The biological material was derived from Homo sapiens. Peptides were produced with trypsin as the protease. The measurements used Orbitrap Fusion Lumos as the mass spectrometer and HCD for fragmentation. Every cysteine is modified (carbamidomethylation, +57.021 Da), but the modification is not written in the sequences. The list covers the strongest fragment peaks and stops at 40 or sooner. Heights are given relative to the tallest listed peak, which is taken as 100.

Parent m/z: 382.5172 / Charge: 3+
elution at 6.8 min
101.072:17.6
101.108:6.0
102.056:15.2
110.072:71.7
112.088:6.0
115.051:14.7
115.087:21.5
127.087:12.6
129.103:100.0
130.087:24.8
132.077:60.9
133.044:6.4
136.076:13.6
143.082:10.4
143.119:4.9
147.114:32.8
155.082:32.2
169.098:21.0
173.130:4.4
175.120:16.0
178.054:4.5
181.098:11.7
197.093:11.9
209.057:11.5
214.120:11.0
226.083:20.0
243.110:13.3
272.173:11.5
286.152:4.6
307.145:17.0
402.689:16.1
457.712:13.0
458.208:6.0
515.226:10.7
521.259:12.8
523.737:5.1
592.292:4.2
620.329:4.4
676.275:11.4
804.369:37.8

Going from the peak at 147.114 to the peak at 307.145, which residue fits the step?
Gap of 160.031 observed, consistent with residue mass 160.031 for cysteine (C) with carbamidomethylation.

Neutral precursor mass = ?
Neutral mass: 1144.530 Da; formula: (m/z − 1.00728) × 3.

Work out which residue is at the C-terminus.
K = lysine.

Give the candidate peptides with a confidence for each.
{"VNQPDRECK": "99%"}

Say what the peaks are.
147.114 [y1 +K] | 307.145 [y2 +C] | 592.292 [y4 +RE] | 804.369 [y6 +PD] | 402.689 [y6++] | 523.737 [y8++ +NQ] | 214.120 [b2 +VN] | 129.103 [y1-H2O] | 130.087 [y1-NH3] | 457.712 [y7-H2O++] | 458.208 [y7-NH3++] | 515.226 [y8-NH3++] | 197.093 [b2-NH3] | 101.072 [Imm-Q] | 101.108 [Imm-K] | 102.056 [Imm-E] | 112.088 [Imm-R-NH3] | 133.044 [Imm-C(cam)]

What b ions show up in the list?
b2.

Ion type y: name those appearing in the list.
y1, y2, y4, y6 and y8.

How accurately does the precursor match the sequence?
Calculated m/z 382.5171 implies an error of +0.2 ppm.

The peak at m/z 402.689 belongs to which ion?
The identity of the m/z 402.689 peak is y6++: the last 6 residues (PDRECK), charge 2+.